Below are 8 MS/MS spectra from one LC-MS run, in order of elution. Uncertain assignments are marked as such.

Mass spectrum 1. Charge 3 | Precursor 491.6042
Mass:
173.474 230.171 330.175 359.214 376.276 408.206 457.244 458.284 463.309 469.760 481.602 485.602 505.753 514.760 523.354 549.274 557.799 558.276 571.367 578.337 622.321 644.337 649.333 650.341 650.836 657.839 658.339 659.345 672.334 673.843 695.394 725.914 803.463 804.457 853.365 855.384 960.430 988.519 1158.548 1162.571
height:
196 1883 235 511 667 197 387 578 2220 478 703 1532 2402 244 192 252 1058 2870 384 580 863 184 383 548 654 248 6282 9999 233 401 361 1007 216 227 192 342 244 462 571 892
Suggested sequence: [TMT6plex]-EVLSSGADSK[TMT6plex] plus a sodium ion in place of a proton (+21.982 Da), site not determined
How sure: 0.90
From protein: Ion transport domain-containing protein (CHLRE_10g434600v5, A0A2K3DA34)
Peak annotations:
* 463.309 = y2
* 230.171 = whole tag
* 485.602 = precursor-H2O^3+
* 557.799 = y9^2+
* 376.276 = y1
* 458.284 = b2
* 359.214 = b1
* 571.367 = b3
* 408.206 = y6^2+

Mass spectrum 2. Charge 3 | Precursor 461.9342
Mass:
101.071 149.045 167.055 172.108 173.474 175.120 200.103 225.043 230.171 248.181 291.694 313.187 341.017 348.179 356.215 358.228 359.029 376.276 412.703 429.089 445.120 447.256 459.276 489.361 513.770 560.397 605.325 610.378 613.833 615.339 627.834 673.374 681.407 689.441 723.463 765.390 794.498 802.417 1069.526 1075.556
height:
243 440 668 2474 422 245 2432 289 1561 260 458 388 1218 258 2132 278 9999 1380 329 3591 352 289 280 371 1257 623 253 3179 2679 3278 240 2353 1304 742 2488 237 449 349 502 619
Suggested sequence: [TMT6plex]-QTVDEALK[TMT6plex], carrying a sodium ion in place of a proton (+21.982 Da) at an undetermined site
How sure: 0.40
Peak annotations:
* 673.374 = b4
* 356.215 = y4^2+
* 230.171 = whole tag
* 376.276 = y1
* 560.397 = y3
* 489.361 = y2
* 459.276 = b2
* 358.228 = b1
* 101.071 = imm. Q

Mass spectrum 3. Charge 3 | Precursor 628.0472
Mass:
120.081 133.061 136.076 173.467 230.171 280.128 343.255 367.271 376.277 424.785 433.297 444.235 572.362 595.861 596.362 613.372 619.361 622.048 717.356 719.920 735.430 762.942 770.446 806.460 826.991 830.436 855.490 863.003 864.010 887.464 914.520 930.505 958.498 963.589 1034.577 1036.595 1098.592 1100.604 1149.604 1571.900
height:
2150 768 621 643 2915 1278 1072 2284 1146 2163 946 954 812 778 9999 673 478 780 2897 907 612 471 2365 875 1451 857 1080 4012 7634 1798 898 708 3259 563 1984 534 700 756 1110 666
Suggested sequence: [TMT6plex]-LTGAYAIDDK[TMT6plex]K[TMT6plex]
How sure: 0.99
PTMs: a TMT 6/10/11-plex tag on the N-terminus, a TMT 6/10/11-plex tag on K10 and a TMT 6/10/11-plex tag on K11
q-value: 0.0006
Specificity: one end was not made by the enzyme
Order not fixed by the main ion series: G3-A4
Peak annotations:
* 230.171 = whole tag
* 770.446 = y10^2+
* 367.271 = y2^2+
* 424.785 = y3^2+
* 1034.577 = b8
* 376.277 = y1
* 1149.604 = b9
* 343.255 = b1
* 719.920 = y9^2+
* 806.460 = b6
* 572.362 = b4
* 622.048 = precursor-H2O^3+
* 136.076 = imm. Y
* 735.430 = b5
* 963.589 = y4

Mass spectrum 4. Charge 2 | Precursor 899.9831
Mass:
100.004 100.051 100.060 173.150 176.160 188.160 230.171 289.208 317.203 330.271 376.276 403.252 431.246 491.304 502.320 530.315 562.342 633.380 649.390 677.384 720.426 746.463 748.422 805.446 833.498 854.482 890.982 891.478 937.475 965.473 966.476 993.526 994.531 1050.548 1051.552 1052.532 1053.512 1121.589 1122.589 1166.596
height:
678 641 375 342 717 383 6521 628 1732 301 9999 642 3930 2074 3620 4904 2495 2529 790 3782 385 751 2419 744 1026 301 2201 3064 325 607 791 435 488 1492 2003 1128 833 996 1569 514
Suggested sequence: [TMT6plex]-SNVFAGC[Carbamidomethyl]SLAADK[TMT6plex] with an M+1 precursor
How sure: 0.99
PTMs: a TMT 6/10/11-plex tag on the N-terminus, carbamidomethylation on C7 and a TMT 6/10/11-plex tag on K13
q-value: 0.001
Order not fixed by the main ion series: none
Peak annotations:
* 376.276 = y1
* 230.171 = whole tag
* 530.315 = b3
* 431.246 = b2
* 677.384 = b4
* 502.320 = a3
* 633.380 = y4
* 562.342 = y3
* 748.422 = b5
* 491.304 = y2
* 1051.552 = y8 isotope
* 317.203 = b1
* 1122.589 = y9 isotope
* 1050.548 = y8
* 833.498 = y6
* 1121.589 = y9
* 966.476 = b7 isotope
* 649.390 = a4
* 746.463 = y5
* 805.446 = b6
* 403.252 = a2
* 289.208 = a1
* 965.473 = b7
* 994.531 = y7 isotope
* 993.526 = y7
* 720.426 = a5
* 937.475 = a7

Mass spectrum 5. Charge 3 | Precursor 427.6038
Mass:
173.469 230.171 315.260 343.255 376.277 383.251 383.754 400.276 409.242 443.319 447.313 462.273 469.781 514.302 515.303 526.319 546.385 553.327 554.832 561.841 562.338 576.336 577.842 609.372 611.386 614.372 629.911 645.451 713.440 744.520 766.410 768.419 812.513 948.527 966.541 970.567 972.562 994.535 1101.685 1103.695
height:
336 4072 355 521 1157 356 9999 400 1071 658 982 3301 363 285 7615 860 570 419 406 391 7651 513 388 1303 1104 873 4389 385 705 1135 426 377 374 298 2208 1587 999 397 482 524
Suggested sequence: [TMT6plex]-LGDVVVAK[TMT6plex] and a sodium ion in place of a proton (+21.982 Da), position not fixed by the fragments
How sure: 0.40
Peak annotations:
* 230.171 = whole tag
* 376.277 = y1
* 744.520 = y5
* 447.313 = y2
* 546.385 = y3
* 343.255 = b1
* 400.276 = b2
* 645.451 = y4
* 469.781 = y7^2+
* 315.260 = a1

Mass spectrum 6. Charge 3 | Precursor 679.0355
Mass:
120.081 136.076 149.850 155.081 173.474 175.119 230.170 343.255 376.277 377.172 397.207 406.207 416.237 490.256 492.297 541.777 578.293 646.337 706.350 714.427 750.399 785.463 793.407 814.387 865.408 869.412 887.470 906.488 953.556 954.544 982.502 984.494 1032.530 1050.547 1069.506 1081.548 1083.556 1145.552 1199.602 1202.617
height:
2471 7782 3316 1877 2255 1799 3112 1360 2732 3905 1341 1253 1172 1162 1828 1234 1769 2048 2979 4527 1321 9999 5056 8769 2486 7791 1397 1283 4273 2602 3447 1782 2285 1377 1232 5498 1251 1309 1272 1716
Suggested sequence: [TMT6plex]-IIEEAPAPGLPEEFHR with an M+1 precursor
How sure: 0.90
PTMs: a TMT 6/10/11-plex tag on the N-terminus
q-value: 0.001
From protein: Uncharacterized protein (CHLRE_06g278098v5, A0A2K3DNT9)
Order not fixed by the main ion series: I2-E4, P6-A7, G9-L10, P11-H15
Peak annotations:
* 785.463 = b5
* 814.387 = y6
* 1081.548 = y9
* 714.427 = b4
* 953.556 = b7
* 230.170 = whole tag
* 120.081 = imm. F
* 175.119 = y1
* 984.494 = y8
* 343.255 = b1
* 397.207 = int GLPE

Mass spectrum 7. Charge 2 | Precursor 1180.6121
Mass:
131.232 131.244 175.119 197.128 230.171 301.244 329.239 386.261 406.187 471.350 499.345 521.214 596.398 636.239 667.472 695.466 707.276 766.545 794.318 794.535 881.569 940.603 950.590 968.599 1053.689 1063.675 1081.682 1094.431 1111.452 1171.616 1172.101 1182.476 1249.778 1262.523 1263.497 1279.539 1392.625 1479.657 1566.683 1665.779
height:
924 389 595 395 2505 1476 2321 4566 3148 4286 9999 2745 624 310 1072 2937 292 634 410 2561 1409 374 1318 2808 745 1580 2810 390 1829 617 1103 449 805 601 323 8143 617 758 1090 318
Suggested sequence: unidentified

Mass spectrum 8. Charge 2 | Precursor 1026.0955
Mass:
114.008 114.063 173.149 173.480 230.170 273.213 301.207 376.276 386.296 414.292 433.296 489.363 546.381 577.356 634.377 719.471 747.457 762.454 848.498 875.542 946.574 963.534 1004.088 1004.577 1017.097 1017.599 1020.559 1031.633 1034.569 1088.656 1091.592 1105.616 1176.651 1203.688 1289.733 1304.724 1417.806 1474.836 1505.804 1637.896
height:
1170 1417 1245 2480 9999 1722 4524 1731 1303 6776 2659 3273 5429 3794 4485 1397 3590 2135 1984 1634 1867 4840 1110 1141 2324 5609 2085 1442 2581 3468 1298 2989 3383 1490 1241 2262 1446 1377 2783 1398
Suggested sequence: none found

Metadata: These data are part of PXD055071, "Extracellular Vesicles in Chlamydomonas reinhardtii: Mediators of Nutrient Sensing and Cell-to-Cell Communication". Sample origin: Chlamydomonas reinhardtii. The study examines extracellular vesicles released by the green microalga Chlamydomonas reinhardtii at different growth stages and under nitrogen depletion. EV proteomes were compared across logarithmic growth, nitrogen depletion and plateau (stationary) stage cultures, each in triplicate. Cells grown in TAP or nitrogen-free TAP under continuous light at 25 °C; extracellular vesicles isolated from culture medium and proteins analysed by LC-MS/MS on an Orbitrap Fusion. The sample: material: extracellular vesicles from culture medium. Proteins were proteolysed with trypsin. The fragmentation method was HCD, and the measurements were made on Orbitrap Fusion.